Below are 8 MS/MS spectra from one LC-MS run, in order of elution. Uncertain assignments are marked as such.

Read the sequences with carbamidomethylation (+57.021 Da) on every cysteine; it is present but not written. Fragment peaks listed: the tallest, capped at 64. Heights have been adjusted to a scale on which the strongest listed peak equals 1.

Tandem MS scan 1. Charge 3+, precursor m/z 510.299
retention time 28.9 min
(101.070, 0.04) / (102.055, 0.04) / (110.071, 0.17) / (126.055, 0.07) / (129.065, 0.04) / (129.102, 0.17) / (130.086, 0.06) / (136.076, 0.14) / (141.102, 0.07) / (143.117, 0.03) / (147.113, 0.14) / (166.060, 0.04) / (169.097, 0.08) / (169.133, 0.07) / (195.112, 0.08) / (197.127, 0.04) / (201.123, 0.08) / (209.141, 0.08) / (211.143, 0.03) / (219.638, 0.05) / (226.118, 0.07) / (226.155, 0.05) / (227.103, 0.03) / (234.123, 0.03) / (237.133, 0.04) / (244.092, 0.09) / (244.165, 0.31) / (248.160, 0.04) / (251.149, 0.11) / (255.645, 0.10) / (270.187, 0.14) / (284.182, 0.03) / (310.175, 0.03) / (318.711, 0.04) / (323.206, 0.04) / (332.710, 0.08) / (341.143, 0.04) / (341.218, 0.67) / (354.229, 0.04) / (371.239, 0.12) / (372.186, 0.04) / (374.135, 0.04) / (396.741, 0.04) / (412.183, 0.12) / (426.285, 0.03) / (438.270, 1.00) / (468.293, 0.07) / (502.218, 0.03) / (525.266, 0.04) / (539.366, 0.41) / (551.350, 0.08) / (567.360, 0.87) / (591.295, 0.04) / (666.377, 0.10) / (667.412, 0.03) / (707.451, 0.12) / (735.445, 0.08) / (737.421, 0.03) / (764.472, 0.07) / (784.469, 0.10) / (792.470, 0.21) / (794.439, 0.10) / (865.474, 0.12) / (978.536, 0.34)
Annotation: 147.113 -> y1; 244.165 -> y2; 341.218 -> y3; 438.270 -> y4; 219.638 -> y4(2+); 551.350 -> y5; 666.377 -> y6; 737.421 -> y7; 794.439 -> y8; 865.474 -> y9; 371.239 -> b3; 468.293 -> b4; 567.360 -> b5; 284.182 -> b5(2+); 332.710 -> b6(2+); 735.445 -> b7; 792.470 -> b8; 396.741 -> b8(2+); 978.536 -> b10; 129.102 -> y1-H2O; 130.086 -> y1-NH3; 226.155 -> y2-H2O; 323.206 -> y3-H2O; 197.127 -> b2-H2O; 539.366 -> a5; 707.451 -> a7; 764.472 -> a8; 101.070 -> internal-AG-CO; 129.065 -> internal-AG; 141.102 -> internal-PA-CO; 169.097 -> internal-PA; 195.112 -> internal-PP; 211.143 -> internal-LP; 226.118 -> internal-PAG; 244.092 -> internal-GAD; 412.183 -> internal-PAGAD; 525.266 -> internal-PAGADL
Match: LTRPVPAGADLPPPK
P(correct): 0.99
Modified residues: none; Matched intensity: 78%

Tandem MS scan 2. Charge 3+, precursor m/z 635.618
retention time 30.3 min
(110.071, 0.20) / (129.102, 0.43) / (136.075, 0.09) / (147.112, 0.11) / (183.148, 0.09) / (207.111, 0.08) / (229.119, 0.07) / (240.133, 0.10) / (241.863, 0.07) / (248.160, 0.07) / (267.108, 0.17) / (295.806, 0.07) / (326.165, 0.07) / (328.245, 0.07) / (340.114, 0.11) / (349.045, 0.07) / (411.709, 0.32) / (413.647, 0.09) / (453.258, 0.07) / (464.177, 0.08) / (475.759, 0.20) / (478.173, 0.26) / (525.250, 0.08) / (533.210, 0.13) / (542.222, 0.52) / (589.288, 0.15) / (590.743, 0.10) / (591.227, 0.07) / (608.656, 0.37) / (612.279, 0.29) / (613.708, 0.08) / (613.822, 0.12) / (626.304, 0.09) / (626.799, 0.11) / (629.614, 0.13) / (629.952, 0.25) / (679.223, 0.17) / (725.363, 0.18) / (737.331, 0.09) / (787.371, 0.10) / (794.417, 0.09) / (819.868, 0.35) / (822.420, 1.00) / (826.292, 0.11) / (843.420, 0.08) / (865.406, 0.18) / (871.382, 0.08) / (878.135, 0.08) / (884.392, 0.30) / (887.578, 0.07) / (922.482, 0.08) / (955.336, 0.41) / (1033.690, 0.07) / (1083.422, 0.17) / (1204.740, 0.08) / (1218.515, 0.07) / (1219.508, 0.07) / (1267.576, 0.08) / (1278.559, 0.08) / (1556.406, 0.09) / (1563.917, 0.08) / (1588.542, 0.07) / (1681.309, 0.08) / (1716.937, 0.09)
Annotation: 147.112 -> y1; 248.160 -> y2; 612.279 -> y5; 725.363 -> y6; 822.420 -> y7; 411.709 -> y7(2+); 475.759 -> y8(2+); 613.822 -> y10(2+); 819.868 -> y13(2+); 884.392 -> y14(2+); 267.108 -> b2; 679.223 -> b5; 340.114 -> b5(2+); 826.292 -> b6; 413.647 -> b6(2+); 955.336 -> b7; 478.173 -> b7(2+); 1083.422 -> b8; 542.222 -> b8(2+); 590.743 -> b9(2+); 129.102 -> y1-H2O; 533.210 -> b8-H2O(2+); 629.614 -> p-H2O(3+); 629.952 -> p-NH3(3+); 110.071 -> imm H
Match: HECHDFEKPIGFCTK
P(correct): 0.99
Modified residues: only the fixed ones; Matched intensity: 63%

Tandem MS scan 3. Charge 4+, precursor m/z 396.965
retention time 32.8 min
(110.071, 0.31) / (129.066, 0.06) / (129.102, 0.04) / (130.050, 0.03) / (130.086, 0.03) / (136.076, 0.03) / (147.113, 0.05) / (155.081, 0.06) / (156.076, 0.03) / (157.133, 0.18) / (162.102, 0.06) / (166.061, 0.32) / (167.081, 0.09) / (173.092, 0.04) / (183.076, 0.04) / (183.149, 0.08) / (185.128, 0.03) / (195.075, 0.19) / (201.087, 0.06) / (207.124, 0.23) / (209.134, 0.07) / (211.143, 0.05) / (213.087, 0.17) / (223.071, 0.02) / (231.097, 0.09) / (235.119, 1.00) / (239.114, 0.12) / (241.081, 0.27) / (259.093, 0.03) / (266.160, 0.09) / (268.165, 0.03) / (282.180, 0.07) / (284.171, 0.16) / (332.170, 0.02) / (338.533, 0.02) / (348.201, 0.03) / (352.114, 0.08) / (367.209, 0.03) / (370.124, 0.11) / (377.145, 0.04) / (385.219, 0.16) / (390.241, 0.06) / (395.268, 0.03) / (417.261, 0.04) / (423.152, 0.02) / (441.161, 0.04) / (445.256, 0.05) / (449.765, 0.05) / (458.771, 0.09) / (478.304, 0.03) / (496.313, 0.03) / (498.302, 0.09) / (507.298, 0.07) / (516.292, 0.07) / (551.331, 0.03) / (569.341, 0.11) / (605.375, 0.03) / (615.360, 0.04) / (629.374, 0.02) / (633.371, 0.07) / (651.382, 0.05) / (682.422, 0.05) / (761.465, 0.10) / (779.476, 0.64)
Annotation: 147.113 -> y1; 284.171 -> y2; 385.219 -> y3; 498.302 -> y4; 569.341 -> y5; 682.422 -> y6; 779.476 -> y7; 390.241 -> y7(2+); 458.771 -> y8(2+); 507.298 -> y9(2+); 338.533 -> y9(3+); 259.093 -> b2; 129.102 -> y1-H2O; 130.086 -> y1-NH3; 266.160 -> y2-H2O; 367.209 -> y3-H2O; 551.331 -> y5-H2O; 761.465 -> y7-H2O; 449.765 -> y8-H2O(2+); 241.081 -> b2-H2O; 370.124 -> b3-H2O; 441.161 -> b4-H2O; 231.097 -> a2; 157.133 -> internal-AI-CO; 173.092 -> internal-EA-CO; 183.076 -> internal-EA-H2O; 183.149 -> internal-IP-CO; 185.128 -> internal-AI; 201.087 -> internal-EA; 207.124 -> internal-PH-CO; 211.143 -> internal-IP; 235.119 -> internal-PH; 239.114 -> internal-TH; 282.180 -> internal-AIP; 332.170 -> internal-PHP; 348.201 -> internal-IPH; 445.256 -> internal-IPHP; 496.313 -> internal-PLALT; 516.292 -> internal-PHPLA; 629.374 -> internal-PHPLAL; 633.371 -> internal-PLALTH; 110.071 -> imm H
Match: EEEAIPHPLALTHK
P(correct): 0.99
Modified residues: none; Matched intensity: 76%

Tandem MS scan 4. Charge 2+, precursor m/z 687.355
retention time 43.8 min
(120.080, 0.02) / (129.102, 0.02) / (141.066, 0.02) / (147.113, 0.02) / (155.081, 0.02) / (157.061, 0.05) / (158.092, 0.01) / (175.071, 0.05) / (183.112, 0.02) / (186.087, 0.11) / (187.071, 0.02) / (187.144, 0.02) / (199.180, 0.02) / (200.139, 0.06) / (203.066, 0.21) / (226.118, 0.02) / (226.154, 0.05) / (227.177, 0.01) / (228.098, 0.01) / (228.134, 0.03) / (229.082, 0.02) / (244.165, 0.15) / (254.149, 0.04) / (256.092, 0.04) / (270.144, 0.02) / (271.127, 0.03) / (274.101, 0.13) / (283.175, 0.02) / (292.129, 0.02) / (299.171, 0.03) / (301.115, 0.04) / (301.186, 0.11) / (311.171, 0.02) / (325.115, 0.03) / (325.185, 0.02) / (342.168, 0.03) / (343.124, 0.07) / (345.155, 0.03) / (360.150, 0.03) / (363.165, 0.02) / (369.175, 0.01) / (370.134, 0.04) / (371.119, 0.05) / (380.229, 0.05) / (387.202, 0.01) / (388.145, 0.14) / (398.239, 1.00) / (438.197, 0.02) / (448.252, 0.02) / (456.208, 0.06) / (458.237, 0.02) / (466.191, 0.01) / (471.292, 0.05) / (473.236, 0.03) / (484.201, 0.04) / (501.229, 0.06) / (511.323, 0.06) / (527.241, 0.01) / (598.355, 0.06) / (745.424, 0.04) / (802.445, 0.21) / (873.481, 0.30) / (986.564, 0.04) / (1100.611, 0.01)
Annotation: 147.113 -> y1; 244.165 -> y2; 301.186 -> y3; 398.239 -> y4; 511.323 -> y5; 598.355 -> y6; 745.424 -> y7; 802.445 -> y8; 873.481 -> y9; 986.564 -> y10; 1100.611 -> y11; 203.066 -> b2; 274.101 -> b3; 388.145 -> b4; 501.229 -> b5; 129.102 -> y1-H2O; 226.154 -> y2-H2O; 283.175 -> y3-H2O; 380.229 -> y4-H2O; 256.092 -> b3-H2O; 370.134 -> b4-H2O; 371.119 -> b4-NH3; 484.201 -> b5-NH3; 175.071 -> a2; 360.150 -> a4; 473.236 -> a5; 155.081 -> internal-PG; 158.092 -> internal-AN-CO; 186.087 -> internal-AN; 187.071 -> internal-DA; 200.139 -> internal-NI-CO; 228.134 -> internal-NI; 292.129 -> internal-GFS; 299.171 -> internal-ANI; 301.115 -> internal-DAN; 363.165 -> internal-AGFS; 120.080 -> imm F
Match: SDANIAGFSLPGPK
P(correct): 0.99
Modified residues: none; Matched intensity: 83%

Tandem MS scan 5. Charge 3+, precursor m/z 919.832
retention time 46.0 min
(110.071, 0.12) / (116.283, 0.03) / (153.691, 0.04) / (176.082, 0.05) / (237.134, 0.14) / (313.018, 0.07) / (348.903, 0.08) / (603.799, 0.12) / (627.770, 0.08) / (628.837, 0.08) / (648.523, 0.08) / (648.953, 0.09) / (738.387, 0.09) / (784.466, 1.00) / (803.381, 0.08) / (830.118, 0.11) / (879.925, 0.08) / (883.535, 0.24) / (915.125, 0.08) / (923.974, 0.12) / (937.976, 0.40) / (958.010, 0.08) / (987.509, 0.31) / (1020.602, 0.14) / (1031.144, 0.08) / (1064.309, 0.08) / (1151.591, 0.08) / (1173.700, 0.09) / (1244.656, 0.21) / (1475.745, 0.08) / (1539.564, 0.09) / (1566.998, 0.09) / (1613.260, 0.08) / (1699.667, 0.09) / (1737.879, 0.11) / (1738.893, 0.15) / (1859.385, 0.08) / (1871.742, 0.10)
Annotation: 784.466 -> y8; 883.535 -> y9; 1020.602 -> y10; 1244.656 -> y22(2+); 1475.745 -> b13; 738.387 -> b13(2+); 1737.879 -> b15; 937.976 -> b16(2+); 987.509 -> b17(2+); 237.134 -> internal-HV; 110.071 -> imm H; 1738.893 -> b15 M+1
Match: VAVPCPRPEQLLDVYHVPGSLLAAR
P(correct): 0.60
Alternative assignments: other (confidence 0.40)

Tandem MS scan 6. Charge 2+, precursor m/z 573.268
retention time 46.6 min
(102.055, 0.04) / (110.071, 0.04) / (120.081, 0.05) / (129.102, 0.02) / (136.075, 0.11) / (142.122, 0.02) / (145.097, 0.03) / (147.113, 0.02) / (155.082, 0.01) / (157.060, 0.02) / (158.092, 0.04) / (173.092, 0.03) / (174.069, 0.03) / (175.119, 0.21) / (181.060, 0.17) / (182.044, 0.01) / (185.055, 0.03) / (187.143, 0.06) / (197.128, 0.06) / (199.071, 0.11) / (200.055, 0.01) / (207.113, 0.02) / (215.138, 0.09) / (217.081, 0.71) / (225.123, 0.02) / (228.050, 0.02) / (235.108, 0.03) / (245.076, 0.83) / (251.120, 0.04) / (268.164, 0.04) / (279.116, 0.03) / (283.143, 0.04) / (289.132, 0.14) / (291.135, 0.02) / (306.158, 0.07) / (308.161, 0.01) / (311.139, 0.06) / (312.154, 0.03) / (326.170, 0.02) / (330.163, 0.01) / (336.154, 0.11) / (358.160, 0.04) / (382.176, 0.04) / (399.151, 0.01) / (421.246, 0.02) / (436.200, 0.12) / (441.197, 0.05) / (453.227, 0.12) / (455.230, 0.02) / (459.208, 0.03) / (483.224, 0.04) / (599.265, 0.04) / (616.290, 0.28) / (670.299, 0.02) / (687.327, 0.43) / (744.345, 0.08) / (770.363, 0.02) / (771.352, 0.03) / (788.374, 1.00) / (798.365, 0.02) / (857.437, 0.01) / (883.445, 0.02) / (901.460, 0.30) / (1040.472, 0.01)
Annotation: 175.119 -> y1; 306.158 -> y2; 453.227 -> y3; 616.290 -> y4; 687.327 -> y5; 788.374 -> y6; 901.460 -> y7; 245.076 -> b2; 358.160 -> b3; 459.208 -> b4; 158.092 -> y1-NH3; 289.132 -> y2-NH3; 436.200 -> y3-NH3; 599.265 -> y4-NH3; 670.299 -> y5-NH3; 770.363 -> y6-H2O; 771.352 -> y6-NH3; 883.445 -> y7-H2O; 441.197 -> b4-H2O; 217.081 -> a2; 330.163 -> a3; 145.097 -> internal-TA-CO; 155.082 -> internal-TA-H2O; 173.092 -> internal-TA; 187.143 -> internal-IT-CO; 197.128 -> internal-IT-H2O; 207.113 -> internal-AY-CO; 215.138 -> internal-IT; 235.108 -> internal-AY; 251.120 -> internal-FM-CO; 279.116 -> internal-FM; 283.143 -> internal-YF-CO; 311.139 -> internal-YF; 336.154 -> internal-TAY; 382.176 -> internal-AYF; 483.224 -> internal-TAYF; 102.055 -> imm E; 120.081 -> imm F; 136.075 -> imm Y
Match: DEITAYFMR
P(correct): 0.99
Modified residues: none; Matched intensity: 87%

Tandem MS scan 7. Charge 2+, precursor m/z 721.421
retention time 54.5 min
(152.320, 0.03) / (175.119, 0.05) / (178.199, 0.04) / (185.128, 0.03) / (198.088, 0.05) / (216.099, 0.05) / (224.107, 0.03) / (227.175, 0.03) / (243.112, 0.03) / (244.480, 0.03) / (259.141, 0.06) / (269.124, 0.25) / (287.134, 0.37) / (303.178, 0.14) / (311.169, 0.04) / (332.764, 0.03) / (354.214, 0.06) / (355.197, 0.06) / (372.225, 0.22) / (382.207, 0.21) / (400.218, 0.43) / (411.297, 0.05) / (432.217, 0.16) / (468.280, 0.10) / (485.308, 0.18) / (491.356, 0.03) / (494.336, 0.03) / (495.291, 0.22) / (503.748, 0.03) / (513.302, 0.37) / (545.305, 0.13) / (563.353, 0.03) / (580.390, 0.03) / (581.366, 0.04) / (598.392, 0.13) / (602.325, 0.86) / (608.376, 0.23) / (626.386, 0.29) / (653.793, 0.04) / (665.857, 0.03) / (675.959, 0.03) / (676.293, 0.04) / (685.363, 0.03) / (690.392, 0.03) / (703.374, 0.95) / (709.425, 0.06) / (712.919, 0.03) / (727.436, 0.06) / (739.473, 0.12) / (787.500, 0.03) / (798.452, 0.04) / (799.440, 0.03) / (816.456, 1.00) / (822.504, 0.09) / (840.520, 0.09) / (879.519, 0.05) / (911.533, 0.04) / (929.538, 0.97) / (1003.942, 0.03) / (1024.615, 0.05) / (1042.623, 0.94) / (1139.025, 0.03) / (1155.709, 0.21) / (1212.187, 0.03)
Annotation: 175.119 -> y1; 303.178 -> y2; 432.217 -> y3; 545.305 -> y4; 602.325 -> y5; 703.374 -> y6; 816.456 -> y7; 929.538 -> y8; 1042.623 -> y9; 1155.709 -> y10; 216.099 -> b3; 287.134 -> b4; 400.218 -> b5; 513.302 -> b6; 626.386 -> b7; 739.473 -> b8; 840.520 -> b9; 685.363 -> y6-H2O; 798.452 -> y7-H2O; 911.533 -> y8-H2O; 1024.615 -> y9-H2O; 198.088 -> b3-H2O; 269.124 -> b4-H2O; 382.207 -> b5-H2O; 495.291 -> b6-H2O; 608.376 -> b7-H2O; 822.504 -> b9-H2O; 259.141 -> a4; 372.225 -> a5; 485.308 -> a6; 598.392 -> a7; 185.128 -> internal-AI; 227.175 -> internal-IL; 411.297 -> internal-AILL
Match: GGTAILLLTGLEQR
P(correct): 0.99
Modified residues: none; Matched intensity: 89%

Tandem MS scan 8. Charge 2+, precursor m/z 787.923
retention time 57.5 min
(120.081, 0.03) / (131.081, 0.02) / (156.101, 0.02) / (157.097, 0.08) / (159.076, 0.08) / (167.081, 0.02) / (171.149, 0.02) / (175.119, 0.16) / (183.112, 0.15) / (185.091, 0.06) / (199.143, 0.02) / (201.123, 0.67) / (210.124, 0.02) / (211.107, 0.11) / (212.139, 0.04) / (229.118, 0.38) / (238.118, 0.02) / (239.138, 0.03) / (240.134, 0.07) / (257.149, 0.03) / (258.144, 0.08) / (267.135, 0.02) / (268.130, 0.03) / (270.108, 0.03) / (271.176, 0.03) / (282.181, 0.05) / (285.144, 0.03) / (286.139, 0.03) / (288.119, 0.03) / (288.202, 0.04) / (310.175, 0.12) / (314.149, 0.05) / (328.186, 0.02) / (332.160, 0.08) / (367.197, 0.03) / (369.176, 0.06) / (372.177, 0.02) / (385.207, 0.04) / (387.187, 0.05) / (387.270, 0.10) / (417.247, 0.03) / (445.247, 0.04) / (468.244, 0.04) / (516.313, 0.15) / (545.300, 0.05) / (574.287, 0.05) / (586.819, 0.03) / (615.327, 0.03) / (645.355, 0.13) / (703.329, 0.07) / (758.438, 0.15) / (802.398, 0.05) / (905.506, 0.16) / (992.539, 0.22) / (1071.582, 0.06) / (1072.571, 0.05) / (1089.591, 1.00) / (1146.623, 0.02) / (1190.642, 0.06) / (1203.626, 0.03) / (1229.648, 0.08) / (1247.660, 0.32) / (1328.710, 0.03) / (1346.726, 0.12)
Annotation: 175.119 -> y1; 288.202 -> y2; 387.270 -> y3; 516.313 -> y4; 645.355 -> y5; 758.438 -> y6; 905.506 -> y7; 992.539 -> y8; 1089.591 -> y9; 545.300 -> y9(2+); 1190.642 -> y10; 1247.660 -> y11; 1346.726 -> y12; 229.118 -> b2; 328.186 -> b3; 385.207 -> b4; 271.176 -> y2-NH3; 1071.582 -> y9-H2O; 1072.571 -> y9-NH3; 586.819 -> y10-H2O(2+); 1229.648 -> y11-H2O; 615.327 -> y11-H2O(2+); 1328.710 -> y12-H2O; 211.107 -> b2-H2O; 310.175 -> b3-H2O; 367.197 -> b4-H2O; 468.244 -> b5-H2O; 201.123 -> a2; 131.081 -> internal-GT-CO; 157.097 -> internal-VG; 159.076 -> internal-GT; 167.081 -> internal-PS-H2O; 171.149 -> internal-VV-CO; 185.091 -> internal-PS; 199.143 -> internal-VV; 240.134 -> internal-VGT-H2O; 258.144 -> internal-VGT; 268.130 -> internal-TPS-H2O; 286.139 -> internal-TPS; 314.149 -> internal-PSF-H2O; 332.160 -> internal-PSF; 372.177 -> internal-LEE; 445.247 -> internal-PSFL; 574.287 -> internal-PSFLE; 703.329 -> internal-PSFLEE; 120.081 -> imm F
Match: EVVGTPSFLEEVLR
P(correct): 0.99
Modified residues: none; Matched intensity: 88%

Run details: Conditions of this sample: run type: standard. Dissociation method: HCD. The sample consists of synthetic peptides.